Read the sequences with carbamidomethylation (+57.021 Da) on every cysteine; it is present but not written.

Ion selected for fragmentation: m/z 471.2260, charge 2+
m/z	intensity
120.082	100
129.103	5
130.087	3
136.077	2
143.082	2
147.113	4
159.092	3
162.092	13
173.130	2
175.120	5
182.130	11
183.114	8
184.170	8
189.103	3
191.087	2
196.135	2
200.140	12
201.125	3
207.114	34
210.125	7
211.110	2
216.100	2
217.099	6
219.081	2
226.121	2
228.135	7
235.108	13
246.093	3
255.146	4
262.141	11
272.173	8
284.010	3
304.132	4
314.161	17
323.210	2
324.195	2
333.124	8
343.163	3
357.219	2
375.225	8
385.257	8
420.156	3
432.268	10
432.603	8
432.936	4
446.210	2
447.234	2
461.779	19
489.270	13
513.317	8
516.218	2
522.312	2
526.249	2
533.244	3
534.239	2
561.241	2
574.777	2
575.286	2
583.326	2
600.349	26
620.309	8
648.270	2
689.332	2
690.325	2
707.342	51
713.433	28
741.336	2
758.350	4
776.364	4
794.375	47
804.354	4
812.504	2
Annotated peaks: 120.082 is F immonium, 129.103 is y1-H2O, 130.087 is y1-NH3, 147.113 is y1, 191.087 is internal SM-CO, 207.114 is a2, 217.099 is b2-H2O, 219.081 is internal SM, 235.108 is b2, 246.093 is internal MN, 262.141 is y2, 304.132 is b3-H2O, 333.124 is internal SMN, 343.163 is internal NLD, 357.219 is y3-H2O, 375.225 is y3, 420.156 is internal SSMN, 446.210 is internal SMNL, 489.270 is y4, 620.309 is y5, 689.332 is y6-H2O, 707.342 is y6, 776.364 is y7-H2O, 794.375 is y7
Peptide candidates:
1. FSSMNLDK | almost certain, 99%
Precursor error: +5.3 ppm
Matched intensity: 55%
Measured neutral mass: 940.437 Da
Residues whose order the peaks leave open: none
Probably mixed in: QVISQLPR, 2+, precursor 470.78. Ions: 175.120 is y1, 228.135 is b2, 272.173 is y2, 385.257 is y3, 513.317 is y4, 600.349 is y5, 713.433 is y6, 812.504 is y7

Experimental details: The biological material was derived from Homo sapiens. Fragmentation by HCD.